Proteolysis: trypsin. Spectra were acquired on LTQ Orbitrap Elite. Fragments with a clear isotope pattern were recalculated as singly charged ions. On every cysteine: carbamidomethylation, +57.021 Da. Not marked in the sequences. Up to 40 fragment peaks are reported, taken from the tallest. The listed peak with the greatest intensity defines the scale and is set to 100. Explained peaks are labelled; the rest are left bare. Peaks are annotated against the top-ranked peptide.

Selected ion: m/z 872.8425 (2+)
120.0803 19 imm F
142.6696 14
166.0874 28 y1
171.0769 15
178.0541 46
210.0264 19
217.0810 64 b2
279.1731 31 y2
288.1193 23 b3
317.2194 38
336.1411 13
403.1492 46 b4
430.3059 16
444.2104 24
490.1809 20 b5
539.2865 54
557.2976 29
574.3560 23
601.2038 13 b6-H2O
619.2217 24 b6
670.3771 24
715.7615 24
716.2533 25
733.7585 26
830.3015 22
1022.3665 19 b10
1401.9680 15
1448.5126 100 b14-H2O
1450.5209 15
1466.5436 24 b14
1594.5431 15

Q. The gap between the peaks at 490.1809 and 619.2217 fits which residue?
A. A residue mass of 129.0426, that of glutamate (E), matches the observed gap of 129.0408.

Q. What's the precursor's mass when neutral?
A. 1743.670 Da; that is (m/z − 1.00728) times 2.

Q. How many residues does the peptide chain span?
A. 16 amino acid residues.

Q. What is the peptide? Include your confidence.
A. {"TDADSESDNSDNNTIF": "99%"}

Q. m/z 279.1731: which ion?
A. The ion y2 gives the peak at m/z 279.1731; it corresponds to the last 2 residues (IF), charge 1+.